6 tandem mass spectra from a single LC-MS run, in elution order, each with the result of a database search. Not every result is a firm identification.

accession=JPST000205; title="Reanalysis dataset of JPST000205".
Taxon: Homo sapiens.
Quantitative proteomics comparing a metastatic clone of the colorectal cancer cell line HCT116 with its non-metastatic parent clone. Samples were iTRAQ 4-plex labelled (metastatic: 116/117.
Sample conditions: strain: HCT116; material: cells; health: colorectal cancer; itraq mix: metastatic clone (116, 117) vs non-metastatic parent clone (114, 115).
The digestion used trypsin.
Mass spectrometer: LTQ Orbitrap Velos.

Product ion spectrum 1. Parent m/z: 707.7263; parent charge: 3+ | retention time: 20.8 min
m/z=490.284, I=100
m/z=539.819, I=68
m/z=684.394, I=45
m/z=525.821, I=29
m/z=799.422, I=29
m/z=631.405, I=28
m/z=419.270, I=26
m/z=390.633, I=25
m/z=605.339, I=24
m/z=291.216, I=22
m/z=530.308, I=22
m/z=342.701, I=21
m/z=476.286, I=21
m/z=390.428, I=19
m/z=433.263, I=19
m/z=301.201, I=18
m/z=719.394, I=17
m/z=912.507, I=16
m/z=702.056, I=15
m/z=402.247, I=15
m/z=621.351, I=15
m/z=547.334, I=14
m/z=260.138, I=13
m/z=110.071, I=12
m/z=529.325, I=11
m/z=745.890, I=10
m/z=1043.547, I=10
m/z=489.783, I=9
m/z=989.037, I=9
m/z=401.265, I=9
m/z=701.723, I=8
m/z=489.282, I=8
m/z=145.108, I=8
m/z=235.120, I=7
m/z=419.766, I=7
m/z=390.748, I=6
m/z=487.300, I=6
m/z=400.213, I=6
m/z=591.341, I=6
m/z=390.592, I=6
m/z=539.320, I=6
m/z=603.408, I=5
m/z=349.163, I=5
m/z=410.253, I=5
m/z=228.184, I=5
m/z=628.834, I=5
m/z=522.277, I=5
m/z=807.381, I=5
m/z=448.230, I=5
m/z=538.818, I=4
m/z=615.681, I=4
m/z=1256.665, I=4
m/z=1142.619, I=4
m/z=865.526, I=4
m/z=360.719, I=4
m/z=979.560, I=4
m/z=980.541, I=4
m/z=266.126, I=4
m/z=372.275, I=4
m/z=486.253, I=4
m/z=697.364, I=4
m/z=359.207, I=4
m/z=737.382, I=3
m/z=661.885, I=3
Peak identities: 110.071 [immonium H]; 235.120 [PH internal]; 260.138 [b1]; 266.126 [HQ internal]; 291.216 [y1]; 342.701 [y4^2+]; 349.163 [PHN internal]; 359.207 [b2]; 372.275 [VK(itraq4) internal]; 400.213 [y5^2+]; 401.265 [y2-H2O]; 402.247 [y2-NH3]; 433.263 [b5^2+]; 448.230 [PHNV internal]; 490.284 [b6^2+]; 522.277 [y7^2+]; 529.325 [y3-H2O]; 530.308 [y3-NH3]; 539.819 [b7^2+]; 547.334 [y3]; 603.408 [a3]; 605.339 [b8^2+]; 621.351 [y13^3+]; 628.834 [y9^2+]; 631.405 [b3]; 661.885 [b9^2+]; 684.394 [y4]; 697.364 [y10^2+]; 701.723 [parent-H2O^3+]; 702.056 [parent-NH3^3+]; 719.394 [b10^2+]; 737.382 [y11-NH3^2+]; 745.890 [y11^2+]; 799.422 [y5]; 865.526 [b5]; 912.507 [y6]; 979.560 [b6]; 1043.547 [y7]; 1142.619 [y8]; 1256.665 [y9]
Top hit: (itraq4)-DVK(itraq4)PHNVMIDHQQK(itraq4) 99%
Elemental formula: C84[13C]9H153N26[15N]3O25S
Cleavages seen: 12 of 13

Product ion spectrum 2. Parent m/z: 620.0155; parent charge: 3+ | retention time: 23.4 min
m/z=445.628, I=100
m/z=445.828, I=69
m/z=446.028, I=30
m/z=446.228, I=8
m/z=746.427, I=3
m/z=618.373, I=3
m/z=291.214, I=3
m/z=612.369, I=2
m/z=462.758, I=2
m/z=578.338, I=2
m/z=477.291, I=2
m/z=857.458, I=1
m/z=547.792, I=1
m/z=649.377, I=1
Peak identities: 291.214 [y1]; 462.758 [b6^2+]; 477.291 [y2]; 547.792 [b8-H2O^2+]; 578.338 [y3]; 649.377 [y4]; 746.427 [y5]
Top hit: (itraq4)-HGK(itraq4)PTDSTPATWK(itraq4) 90%
Elemental formula: C75[13C]9H132N21[15N]3O23
Cleavages seen: 6 of 12

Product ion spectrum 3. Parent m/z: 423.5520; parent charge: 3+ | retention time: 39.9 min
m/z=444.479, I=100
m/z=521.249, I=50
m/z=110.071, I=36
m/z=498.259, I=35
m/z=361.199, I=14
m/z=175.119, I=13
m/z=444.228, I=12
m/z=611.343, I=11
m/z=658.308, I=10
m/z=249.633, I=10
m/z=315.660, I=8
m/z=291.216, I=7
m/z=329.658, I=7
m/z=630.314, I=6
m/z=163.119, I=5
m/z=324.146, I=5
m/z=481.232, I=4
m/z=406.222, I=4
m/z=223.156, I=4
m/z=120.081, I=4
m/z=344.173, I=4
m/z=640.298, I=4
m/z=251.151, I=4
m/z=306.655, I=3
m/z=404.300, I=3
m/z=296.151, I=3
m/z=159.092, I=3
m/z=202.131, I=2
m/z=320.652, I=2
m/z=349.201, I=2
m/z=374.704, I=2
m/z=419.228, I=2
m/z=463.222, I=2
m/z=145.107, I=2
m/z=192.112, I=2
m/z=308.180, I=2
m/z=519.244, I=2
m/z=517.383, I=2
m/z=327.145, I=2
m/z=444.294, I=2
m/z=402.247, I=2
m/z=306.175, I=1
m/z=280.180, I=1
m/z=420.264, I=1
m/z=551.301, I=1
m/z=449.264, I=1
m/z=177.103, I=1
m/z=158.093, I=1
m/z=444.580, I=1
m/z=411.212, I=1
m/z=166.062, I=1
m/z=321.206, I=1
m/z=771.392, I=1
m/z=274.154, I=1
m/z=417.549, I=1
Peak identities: 110.071 [immonium H]; 120.081 [immonium F]; 158.093 [y1-NH3]; 159.092 [immonium W]; 175.119 [y1]; 202.131 [b1]; 223.156 [HI-CO internal]; 249.633 [y3^2+]; 251.151 [HI internal]; 296.151 [HW-CO internal]; 306.175 [y4^2+]; 320.652 [b5-H2O^2+]; 321.206 [a2]; 324.146 [HW internal]; 329.658 [b5^2+]; 344.173 [y2-NH3]; 349.201 [b2]; 361.199 [y2]; 374.704 [y5^2+]; 406.222 [b3]; 417.549 [parent-H2O^3+]; 481.232 [y3-NH3]; 498.259 [y3]; 521.249 [b4]; 611.343 [y4]; 630.314 [a5]; 640.298 [b5-H2O]; 658.308 [b5]; 771.392 [b6]
Top hit: (itraq4)-GFGDHIHWR 99%
Elemental formula: C56[13C]3H81N18[15N]O13
Cleavages seen: 8 of 8

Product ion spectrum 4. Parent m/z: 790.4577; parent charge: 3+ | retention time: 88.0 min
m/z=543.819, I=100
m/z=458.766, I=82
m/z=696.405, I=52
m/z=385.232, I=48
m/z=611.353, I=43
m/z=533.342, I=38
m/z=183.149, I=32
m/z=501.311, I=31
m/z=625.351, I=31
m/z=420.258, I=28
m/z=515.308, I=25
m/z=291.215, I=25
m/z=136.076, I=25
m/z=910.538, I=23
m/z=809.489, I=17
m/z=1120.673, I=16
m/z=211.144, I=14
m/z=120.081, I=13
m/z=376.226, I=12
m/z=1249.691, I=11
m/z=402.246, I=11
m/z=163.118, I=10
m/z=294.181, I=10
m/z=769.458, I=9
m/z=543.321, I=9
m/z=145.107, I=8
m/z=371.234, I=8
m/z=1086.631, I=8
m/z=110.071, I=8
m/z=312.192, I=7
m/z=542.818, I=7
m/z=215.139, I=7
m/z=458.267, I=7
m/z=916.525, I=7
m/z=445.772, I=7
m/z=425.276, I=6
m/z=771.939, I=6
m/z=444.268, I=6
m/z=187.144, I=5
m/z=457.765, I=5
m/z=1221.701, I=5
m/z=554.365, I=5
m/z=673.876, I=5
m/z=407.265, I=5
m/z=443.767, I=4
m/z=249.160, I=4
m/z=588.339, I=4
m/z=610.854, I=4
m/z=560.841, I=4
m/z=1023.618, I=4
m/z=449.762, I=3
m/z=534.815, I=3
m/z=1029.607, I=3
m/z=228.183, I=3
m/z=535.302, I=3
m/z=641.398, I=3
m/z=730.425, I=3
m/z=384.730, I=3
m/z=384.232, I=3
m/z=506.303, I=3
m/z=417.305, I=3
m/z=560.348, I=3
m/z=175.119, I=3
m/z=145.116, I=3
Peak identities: 110.071 [immonium H]; 120.081 [immonium F]; 136.076 [immonium Y]; 183.149 [PI-CO internal]; 187.144 [IT-CO internal]; 211.144 [PI internal]; 215.139 [IT internal]; 291.215 [y1]; 294.181 [PIT-H2O internal]; 312.192 [PIT internal]; 376.226 [b4-H2O^2+]; 385.232 [b4^2+]; 402.246 [y2-H2O]; 417.305 [b1]; 420.258 [y2]; 425.276 [PITL internal]; 449.762 [b5-H2O^2+]; 458.766 [b5^2+]; 506.303 [b6-H2O^2+]; 515.308 [b6^2+]; 533.342 [y3]; 534.815 [b7-H2O^2+]; 535.302 [b7-NH3^2+]; 543.819 [b7^2+]; 554.365 [b2]; 560.841 [y8^2+]; 588.339 [PITLY internal]; 625.351 [b8^2+]; 641.398 [b3]; 673.876 [b9^2+]; 696.405 [y4]; 730.425 [b10^2+]; 769.458 [b4]; 771.939 [b11-H2O^2+]; 809.489 [y5]; 910.538 [y6]; 916.525 [b5]; 1023.618 [y7]; 1029.607 [b6]; 1086.631 [b7]; 1120.673 [y8]; 1221.701 [a8]; 1249.691 [b8]
Top hit: (itraq4)-K(itraq4)HSQFIGYPITLYLEK(itraq4) 50%; else (itraq4)-K(itraq4)HSQFLGYPITLYLEK(itraq4) 50%

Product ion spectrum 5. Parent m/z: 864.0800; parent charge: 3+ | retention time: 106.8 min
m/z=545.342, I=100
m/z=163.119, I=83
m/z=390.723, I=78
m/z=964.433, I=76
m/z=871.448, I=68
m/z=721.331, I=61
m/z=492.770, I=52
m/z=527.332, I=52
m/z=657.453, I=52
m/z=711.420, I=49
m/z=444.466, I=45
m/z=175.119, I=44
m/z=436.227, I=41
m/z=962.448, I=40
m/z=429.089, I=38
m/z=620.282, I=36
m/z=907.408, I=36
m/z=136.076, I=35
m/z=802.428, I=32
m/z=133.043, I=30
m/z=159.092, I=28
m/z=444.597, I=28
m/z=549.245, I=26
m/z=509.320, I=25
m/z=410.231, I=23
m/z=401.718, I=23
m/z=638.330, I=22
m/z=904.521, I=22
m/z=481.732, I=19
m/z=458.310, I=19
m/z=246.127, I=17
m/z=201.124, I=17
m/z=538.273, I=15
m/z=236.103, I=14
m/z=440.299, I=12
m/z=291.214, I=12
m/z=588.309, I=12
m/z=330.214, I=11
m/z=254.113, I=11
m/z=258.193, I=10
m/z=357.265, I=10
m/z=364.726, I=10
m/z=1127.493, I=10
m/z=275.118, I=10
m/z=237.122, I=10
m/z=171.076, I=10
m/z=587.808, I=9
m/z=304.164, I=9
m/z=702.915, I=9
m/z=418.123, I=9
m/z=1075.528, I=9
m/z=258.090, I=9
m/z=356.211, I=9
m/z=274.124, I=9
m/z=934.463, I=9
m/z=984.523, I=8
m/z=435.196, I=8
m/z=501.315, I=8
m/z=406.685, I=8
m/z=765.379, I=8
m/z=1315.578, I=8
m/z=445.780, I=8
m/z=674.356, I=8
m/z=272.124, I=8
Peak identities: 133.043 [immonium C(cam)]; 136.076 [immonium Y]; 159.092 [immonium W]; 175.119 [y1]; 201.124 [VT internal]; 246.127 [C(cam)I-CO internal]; 258.090 [PC(cam) internal]; 258.193 [b1]; 274.124 [C(cam)I internal]; 304.164 [y2]; 357.265 [b2]; 418.123 [PC(cam)C(cam) internal]; 435.196 [y3]; 440.299 [b3-H2O]; 458.310 [b3]; 527.332 [b4-H2O]; 545.342 [b4]; 549.245 [y4]; 620.282 [y5]; 721.331 [y6]; 802.428 [b6]; 907.408 [y7]; 934.463 [a7]; 962.448 [b7]; 964.433 [y8]; 1075.528 [b8]; 1127.493 [y9]; 1315.578 [y11]
Top hit: (itraq4)-LVTSPC(cam)C(cam)IVTSTYGWTANMER 99%
Elemental formula: C108[13C]3H176N29[15N]O35S3
Cleavages seen: 17 of 20

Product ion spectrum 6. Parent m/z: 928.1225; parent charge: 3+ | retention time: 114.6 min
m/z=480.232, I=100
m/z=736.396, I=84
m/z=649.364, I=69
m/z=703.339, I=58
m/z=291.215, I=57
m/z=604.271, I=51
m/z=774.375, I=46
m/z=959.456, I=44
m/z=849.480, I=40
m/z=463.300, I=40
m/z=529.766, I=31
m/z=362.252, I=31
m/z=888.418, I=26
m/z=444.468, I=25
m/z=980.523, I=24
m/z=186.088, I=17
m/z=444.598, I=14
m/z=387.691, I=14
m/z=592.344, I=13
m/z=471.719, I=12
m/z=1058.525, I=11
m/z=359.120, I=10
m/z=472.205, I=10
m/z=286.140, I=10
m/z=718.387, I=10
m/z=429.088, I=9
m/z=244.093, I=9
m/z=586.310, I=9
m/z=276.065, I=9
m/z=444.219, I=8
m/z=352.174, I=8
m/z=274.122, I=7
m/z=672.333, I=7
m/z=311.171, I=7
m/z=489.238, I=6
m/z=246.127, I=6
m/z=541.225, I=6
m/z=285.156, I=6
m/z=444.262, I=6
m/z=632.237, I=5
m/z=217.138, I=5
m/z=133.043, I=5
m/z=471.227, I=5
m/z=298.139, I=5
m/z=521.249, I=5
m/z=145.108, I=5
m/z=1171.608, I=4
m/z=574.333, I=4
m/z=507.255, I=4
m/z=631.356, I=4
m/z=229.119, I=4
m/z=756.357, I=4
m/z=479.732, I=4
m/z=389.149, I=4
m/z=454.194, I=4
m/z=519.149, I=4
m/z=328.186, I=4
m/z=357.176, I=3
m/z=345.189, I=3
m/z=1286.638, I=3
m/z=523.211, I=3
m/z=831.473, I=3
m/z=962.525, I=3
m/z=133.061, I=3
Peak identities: 133.043 [immonium C(cam)]; 145.108 [whole tag]; 186.088 [AN internal]; 229.119 [LD internal]; 244.093 [DGA internal]; 246.127 [C(cam)I-CO internal]; 274.122 [C(cam)I internal]; 276.065 [DC(cam) internal]; 285.156 [VAN internal]; 286.140 [DVA internal]; 291.215 [y1]; 328.186 [VLD internal]; 345.189 [b2]; 357.176 [LDGA internal]; 359.120 [DGAD internal]; 362.252 [y2]; 389.149 [DC(cam)I internal]; 463.300 [y3]; 489.238 [b4]; 574.333 [y4-H2O]; 592.344 [y4]; 604.271 [b5]; 631.356 [y5-H2O]; 649.364 [y5]; 703.339 [b6]; 718.387 [y6-H2O]; 736.396 [y6]; 774.375 [b7]; 831.473 [y7-H2O]; 849.480 [y7]; 888.418 [b8]; 959.456 [b9]; 980.523 [y8]; 1058.525 [b10]; 1171.608 [b11]; 1286.638 [b12]
Top hit: (itraq4)-AEGSDVANAVLDGADC(cam)IMLSGETAK(itraq4) 99%
Elemental formula: C109[13C]6H192N30[15N]2O43S2
Cleavages seen: 18 of 24